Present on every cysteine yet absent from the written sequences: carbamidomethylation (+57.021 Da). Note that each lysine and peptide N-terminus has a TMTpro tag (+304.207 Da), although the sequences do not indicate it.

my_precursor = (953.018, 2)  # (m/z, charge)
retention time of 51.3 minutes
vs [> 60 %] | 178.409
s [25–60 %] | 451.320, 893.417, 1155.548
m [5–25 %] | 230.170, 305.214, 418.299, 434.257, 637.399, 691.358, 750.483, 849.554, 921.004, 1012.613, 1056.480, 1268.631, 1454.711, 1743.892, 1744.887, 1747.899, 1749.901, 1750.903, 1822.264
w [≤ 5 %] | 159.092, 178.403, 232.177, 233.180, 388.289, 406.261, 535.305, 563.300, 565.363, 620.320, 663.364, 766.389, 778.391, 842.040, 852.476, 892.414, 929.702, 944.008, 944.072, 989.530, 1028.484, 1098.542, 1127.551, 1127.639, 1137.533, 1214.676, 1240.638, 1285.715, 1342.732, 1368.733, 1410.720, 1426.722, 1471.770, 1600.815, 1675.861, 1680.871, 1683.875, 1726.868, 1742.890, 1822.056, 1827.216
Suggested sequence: EEGASDYVLWK
Confidence: very strong, 99%
Formula: C75[13C]14H135N15[15N]4O26 | Calculated mass: 1904.0177 Da | From protein: Protein GPR108 (GPR108, Q9NPR9) | Location: 389-399
Ion assignments: W immonium at 159.092, cleaved tag at 305.214, a1 at 406.261, b1 at 434.257, y1 at 451.320, a2 at 535.305, b2 at 563.300, b3 at 620.320, y2 at 637.399, a4 at 663.364, b4 at 691.358, y3 at 750.483, b5 at 778.391, y4 at 849.554, b6 at 893.417, p-H2O++ at 944.008, y5 at 1012.613, a7 at 1028.484, b7 at 1056.480, a8 at 1127.551, y6 at 1127.639, b8-H2O at 1137.533, b8 at 1155.548, y7 at 1214.676, a9 at 1240.638, b9 at 1268.631, y8 at 1285.715, y9 at 1342.732, a10 at 1426.722, b10 at 1454.711, y10 at 1471.770

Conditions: The biological source of the sample is Homo sapiens. Sample conditions: strain: HCT116; material: cell lysate; extract: soluble fraction after 48-58 °C heat gradient; multiplexed treatments: water control, O-acetyl-ADP-ribose, ADP-ribose, nicotinamide, NAD, AMP (1 mM each). The digesting enzyme was trypsin. Instrument: Orbitrap Fusion Lumos; fragmentation: HCD.